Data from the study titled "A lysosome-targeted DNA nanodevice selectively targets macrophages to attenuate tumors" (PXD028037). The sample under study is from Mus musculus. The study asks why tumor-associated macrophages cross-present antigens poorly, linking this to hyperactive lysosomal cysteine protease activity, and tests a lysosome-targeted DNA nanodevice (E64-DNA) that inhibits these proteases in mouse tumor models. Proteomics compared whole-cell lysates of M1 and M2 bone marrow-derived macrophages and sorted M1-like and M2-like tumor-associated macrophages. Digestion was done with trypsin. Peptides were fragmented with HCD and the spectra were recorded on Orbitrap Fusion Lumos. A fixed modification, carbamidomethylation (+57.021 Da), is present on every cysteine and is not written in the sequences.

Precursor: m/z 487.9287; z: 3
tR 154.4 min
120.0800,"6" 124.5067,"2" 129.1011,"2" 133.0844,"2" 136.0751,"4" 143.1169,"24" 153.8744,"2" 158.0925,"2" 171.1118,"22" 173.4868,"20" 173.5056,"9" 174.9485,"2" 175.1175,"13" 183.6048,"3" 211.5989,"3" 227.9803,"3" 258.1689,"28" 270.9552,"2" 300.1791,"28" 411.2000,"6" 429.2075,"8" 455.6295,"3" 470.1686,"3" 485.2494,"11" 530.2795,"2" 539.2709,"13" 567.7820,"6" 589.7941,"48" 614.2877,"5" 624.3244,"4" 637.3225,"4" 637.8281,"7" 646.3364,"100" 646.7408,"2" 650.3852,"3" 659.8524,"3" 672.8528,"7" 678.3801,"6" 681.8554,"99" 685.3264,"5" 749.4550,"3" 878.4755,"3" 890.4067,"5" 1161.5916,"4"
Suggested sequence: no confident match
Measured neutral mass: 1460.764 Da